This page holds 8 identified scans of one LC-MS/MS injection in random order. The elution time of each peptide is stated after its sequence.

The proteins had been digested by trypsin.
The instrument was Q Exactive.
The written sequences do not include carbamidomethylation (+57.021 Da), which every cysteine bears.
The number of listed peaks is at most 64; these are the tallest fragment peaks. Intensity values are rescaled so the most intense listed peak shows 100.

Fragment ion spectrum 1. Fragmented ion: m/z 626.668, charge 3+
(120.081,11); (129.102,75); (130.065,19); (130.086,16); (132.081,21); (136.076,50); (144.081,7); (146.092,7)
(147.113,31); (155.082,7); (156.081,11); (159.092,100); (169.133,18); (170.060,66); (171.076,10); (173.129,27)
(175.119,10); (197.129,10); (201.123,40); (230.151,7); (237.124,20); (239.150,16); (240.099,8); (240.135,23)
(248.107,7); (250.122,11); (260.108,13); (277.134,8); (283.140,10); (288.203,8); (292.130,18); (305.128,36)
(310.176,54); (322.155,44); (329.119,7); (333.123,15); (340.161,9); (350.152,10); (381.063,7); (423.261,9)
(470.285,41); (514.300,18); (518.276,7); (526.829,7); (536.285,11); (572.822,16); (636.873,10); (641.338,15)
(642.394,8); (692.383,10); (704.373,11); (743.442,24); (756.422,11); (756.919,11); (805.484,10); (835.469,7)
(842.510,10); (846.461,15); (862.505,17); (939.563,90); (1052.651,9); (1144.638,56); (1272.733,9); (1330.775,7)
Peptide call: WYQQKPGQGPVSVIYK
Match confidence: near certain, 99%
Fragment matches:
imm(W) 159.092
y1-H2O 129.102
y11 1144.638
y2 310.176
imm(Y) 136.076
a2 322.155
y1 147.113
y8 862.505
y11 2+ 572.822
y1-NH3 130.086
y15 2+ 846.461
y14-NH3 2+ M+1 756.919
internal PGQGPV 536.285
y14-NH3 2+ 756.422
y13-NH3 2+ 692.383
internal PGQ 283.140
y7 805.484
b2 350.152
y12 2+ 636.873
internal PGQG 340.161
y3 423.261
y12 1272.733
Looks chimeric with: SLLPVTKPEIR (2+, m/z 626.88): y1 175.119, b2 201.123, y2 288.203, y4 514.300, y5 642.394, y6 743.442, y7 842.510, y8 939.563, y9 1052.651
RT (min): 26.4

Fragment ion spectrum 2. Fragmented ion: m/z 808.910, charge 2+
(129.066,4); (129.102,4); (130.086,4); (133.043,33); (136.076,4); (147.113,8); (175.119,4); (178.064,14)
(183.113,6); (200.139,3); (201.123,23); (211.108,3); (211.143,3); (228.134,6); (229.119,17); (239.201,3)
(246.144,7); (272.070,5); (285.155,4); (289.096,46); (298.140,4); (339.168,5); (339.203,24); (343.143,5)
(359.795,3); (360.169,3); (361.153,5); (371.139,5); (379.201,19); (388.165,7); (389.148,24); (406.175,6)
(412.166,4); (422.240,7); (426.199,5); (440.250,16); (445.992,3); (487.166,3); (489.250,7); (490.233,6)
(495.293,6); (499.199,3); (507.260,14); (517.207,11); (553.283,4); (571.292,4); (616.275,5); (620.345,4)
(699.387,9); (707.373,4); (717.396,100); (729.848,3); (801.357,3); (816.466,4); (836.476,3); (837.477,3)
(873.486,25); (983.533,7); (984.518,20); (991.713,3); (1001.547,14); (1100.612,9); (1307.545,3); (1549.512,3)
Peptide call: DLCQVQGVPLQTMK
Match confidence: near certain, 99%
Fragment matches:
y6 717.396
internal CQ 289.096
imm(C(cam)) 133.043
y8 873.486
b3 389.148
internal PLQ 339.203
a2 201.123
y9-NH3 984.518
y3 379.201
b2 229.119
internal PLQT 440.250
y9 1001.547
y4 507.260
b4 517.207
y10 1100.612
y6-H2O 699.387
y1 147.113
internal CQV 388.165
y4-H2O 489.250
y9-H2O 983.533
y4-NH3 490.233
internal QV 228.134
b3-H2O 371.139
b5 616.275
a3 361.153
y1-H2O 129.102
internal PLQTM 571.292
y5 620.345
y1-NH3 130.086
internal VQG 285.155
y7 816.466
b2-H2O 211.108
internal PL 211.143
internal QV-CO 200.139
b7 801.357
b4-H2O 499.199
RT (min): 30.0

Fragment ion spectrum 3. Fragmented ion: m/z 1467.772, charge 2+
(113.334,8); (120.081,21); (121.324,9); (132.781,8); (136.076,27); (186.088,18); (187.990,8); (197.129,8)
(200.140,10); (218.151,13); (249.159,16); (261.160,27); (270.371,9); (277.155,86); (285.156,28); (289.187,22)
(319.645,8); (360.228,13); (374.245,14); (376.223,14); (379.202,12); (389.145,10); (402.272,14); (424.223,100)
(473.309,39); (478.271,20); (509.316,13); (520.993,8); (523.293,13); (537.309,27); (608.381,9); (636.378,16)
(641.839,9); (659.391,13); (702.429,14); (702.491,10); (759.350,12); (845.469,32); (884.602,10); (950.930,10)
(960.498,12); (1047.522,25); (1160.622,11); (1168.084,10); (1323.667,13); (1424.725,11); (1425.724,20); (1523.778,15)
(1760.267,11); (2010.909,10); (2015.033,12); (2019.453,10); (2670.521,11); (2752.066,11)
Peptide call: YLFLVGQVYNTLVTYISDWWALAAK
Match confidence: near certain, 99%
Fragment matches:
b3 424.223
b2 277.155
y5 473.309
y7 845.469
internal VGQ 285.156
b4 537.309
imm(Y) 136.076
internal LF 261.160
y9 1047.522
y3 289.187
imm(F) 120.081
internal GQ 186.088
b5 636.378
a2 249.159
y4 402.272
internal LFL 374.245
internal FLV 360.228
a4 509.316
y6 659.391
y11 1323.667
y2 218.151
y17 2015.033
y8 960.498
y10 1160.622
y12 1424.725
y2-H2O 200.140
internal SDW 389.145
a5 608.381
RT (min): 60.0

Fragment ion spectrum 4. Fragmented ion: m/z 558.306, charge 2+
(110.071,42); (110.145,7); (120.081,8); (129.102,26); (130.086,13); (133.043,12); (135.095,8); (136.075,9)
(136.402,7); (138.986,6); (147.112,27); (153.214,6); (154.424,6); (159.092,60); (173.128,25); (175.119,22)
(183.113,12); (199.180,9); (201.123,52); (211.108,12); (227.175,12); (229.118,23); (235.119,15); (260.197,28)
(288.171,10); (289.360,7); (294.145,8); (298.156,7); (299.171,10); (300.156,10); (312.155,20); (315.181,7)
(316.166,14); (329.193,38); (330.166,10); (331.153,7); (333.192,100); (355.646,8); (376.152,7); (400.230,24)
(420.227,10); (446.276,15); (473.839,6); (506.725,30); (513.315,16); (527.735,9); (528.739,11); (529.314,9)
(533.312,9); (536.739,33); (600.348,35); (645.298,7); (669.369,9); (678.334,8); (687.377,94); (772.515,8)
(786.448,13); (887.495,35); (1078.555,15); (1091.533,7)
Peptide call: EVTVSSLAPGR
Match confidence: near certain, 99%
Fragment matches:
y7 687.377
a2 201.123
y3 329.193
y9 887.495
y6 600.348
y4 400.230
b2 229.118
y1 175.119
b3-H2O 312.155
y5 513.315
y8 786.448
b2-H2O 211.108
b3 330.166
y7-H2O 669.369
RT (min): 21.5

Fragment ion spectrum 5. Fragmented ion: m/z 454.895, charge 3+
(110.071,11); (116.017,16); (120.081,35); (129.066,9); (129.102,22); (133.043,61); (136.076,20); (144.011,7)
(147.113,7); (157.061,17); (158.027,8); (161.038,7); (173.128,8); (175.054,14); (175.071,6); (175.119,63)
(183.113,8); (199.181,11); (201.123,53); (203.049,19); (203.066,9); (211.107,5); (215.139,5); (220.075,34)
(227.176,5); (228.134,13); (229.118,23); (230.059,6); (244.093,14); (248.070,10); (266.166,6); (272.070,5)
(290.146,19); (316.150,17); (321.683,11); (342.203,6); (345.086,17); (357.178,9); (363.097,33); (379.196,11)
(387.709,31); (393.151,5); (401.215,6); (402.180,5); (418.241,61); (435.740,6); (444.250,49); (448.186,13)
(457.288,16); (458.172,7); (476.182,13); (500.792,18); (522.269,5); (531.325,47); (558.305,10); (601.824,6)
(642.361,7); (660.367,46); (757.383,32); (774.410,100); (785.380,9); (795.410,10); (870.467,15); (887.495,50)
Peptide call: CSDILNEIKDR
Match confidence: near certain, 99%
Fragment matches:
y6 774.410
y1 175.119
y3 418.241
a1 133.043
internal DI-CO 201.123
y7 887.495
y7 2+ 444.250
y4 531.325
y5 660.367
a2 220.075
b3 363.097
y6-NH3 757.383
y6 2+ 387.709
internal DI 229.118
y2 290.146
y8 2+ 500.792
b3-H2O 345.086
internal SDI 316.150
y7-NH3 870.467
internal NE 244.093
internal LN 228.134
a4 448.186
b4 476.182
y5-H2O 2+ 321.683
internal IL-CO 199.181
y6-NH3 2+ 379.196
y9 2+ 558.305
b2 248.070
internal SD 203.066
internal LNE 357.178
b4-H2O 458.172
y5-H2O 642.361
b2-H2O 230.059
y4 2+ 266.166
y7-NH3 2+ 435.740
y3-NH3 401.215
internal SD-CO 175.071
y10 2+ 601.824
internal DIL 342.203
internal IL 227.176
RT (min): 25.2

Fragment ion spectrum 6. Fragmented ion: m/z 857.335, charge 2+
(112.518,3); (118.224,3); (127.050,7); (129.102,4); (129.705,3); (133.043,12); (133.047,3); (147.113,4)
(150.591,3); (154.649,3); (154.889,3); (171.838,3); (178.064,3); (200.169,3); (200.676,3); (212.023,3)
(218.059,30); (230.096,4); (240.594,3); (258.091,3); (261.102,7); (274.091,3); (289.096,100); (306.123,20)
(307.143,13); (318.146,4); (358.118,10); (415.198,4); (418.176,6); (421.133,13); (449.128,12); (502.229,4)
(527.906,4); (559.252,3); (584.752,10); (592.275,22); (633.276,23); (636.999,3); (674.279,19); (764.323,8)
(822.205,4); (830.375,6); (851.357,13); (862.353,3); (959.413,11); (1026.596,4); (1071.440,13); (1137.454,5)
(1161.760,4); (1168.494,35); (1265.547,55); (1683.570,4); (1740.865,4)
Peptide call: CGACPPGYSGDGVECK
Match confidence: near certain, 99%
Fragment matches:
b3 289.096
y12 1265.547
y11 1168.494
b2 218.059
y12 2+ 633.276
y5 592.275
a4 421.133
y2 307.143
y10 1071.440
y8 851.357
a1 133.043
b4 449.128
y11 2+ 584.752
y7 764.323
a3 261.102
y3-H2O 418.176
internal CP-CO 230.096
y1-H2O 129.102
internal PPGY 415.198
y1 147.113
internal PPGYS 502.229
internal PGY 318.146
internal PPGYSG 559.252
internal CP 258.091
RT (min): 14.8

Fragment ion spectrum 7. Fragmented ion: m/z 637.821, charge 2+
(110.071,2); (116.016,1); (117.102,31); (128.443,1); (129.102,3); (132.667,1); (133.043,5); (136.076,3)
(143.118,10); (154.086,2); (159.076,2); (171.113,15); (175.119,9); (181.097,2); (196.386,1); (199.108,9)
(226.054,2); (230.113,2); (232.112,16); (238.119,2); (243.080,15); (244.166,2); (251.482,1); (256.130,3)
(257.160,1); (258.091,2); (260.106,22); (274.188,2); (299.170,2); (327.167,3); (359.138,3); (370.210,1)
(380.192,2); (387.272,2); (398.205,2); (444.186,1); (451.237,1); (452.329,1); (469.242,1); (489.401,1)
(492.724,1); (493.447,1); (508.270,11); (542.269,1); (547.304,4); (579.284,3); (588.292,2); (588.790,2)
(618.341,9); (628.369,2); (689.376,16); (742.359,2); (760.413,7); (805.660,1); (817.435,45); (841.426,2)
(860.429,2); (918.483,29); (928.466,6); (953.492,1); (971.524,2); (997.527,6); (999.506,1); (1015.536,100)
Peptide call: VCPTGAAACLVR
Match confidence: near certain, 99%
Fragment matches:
y10 1015.536
y8 817.435
y9 918.483
b2 260.106
a2 232.112
y6 689.376
internal PT-CO 171.113
y10 2+ 508.270
internal PT 199.108
y1 175.119
y5 618.341
y7 760.413
y10-H2O 997.527
imm(C(cam)) 133.043
y4 547.304
internal PTG 256.130
internal PTGA 327.167
internal CPT 359.138
y11-H2O 2+ 579.284
y11 2+ M+1 588.790
internal PT-H2O 181.097
y3 387.272
internal TGA 230.113
y2 274.188
internal CP 258.091
internal PTGAA 398.205
internal TG 159.076
internal PTG-H2O 238.119
y11 2+ 588.292
y2-NH3 257.160
internal PTGAAA 469.242
RT (min): 22.7

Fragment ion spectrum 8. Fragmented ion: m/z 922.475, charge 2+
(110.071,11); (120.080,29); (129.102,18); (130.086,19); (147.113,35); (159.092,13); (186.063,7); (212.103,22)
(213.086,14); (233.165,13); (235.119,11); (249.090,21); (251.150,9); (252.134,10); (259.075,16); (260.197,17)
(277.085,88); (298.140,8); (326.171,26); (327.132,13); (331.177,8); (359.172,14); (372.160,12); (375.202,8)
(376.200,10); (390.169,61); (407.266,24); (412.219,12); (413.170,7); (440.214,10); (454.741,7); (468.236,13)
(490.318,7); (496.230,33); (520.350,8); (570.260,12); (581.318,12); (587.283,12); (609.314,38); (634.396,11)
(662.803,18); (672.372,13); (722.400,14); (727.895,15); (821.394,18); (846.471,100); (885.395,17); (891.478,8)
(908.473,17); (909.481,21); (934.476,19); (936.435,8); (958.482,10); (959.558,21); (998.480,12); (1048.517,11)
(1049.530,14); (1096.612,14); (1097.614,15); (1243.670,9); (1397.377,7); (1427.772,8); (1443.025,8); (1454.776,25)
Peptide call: M[Oxidation]ELPNFHIPDNLFLK
Match confidence: near certain, 99%
Fragment matches:
y7 846.471
b2 277.085
b3 390.169
internal PNFHI 609.314
y1 147.113
internal PNFH 496.230
imm(F) 120.080
b3-CH4SO 326.171
y12 1454.776
y3 407.266
internal PN 212.103
a2 249.090
y8 959.558
b8-CH4SO 934.476
y1-NH3 130.086
y1-H2O 129.102
b7-CH4SO 821.394
b11 2+ 662.803
b7 885.395
y2 260.197
b2-H2O 259.075
y12 2+ 727.895
y9 M+1 1097.614
internal PNF 359.172
y9 1096.612
b2-CH4SO 213.086
internal PDN 327.132
b3-H2O 372.160
b8 998.480
internal PDNLF 587.283
y5 634.396
imm(H) 110.071
internal IPDN 440.214
internal HI 251.150
y10 1243.670
internal NLF 375.202
y4 520.350
RT (min): 44.9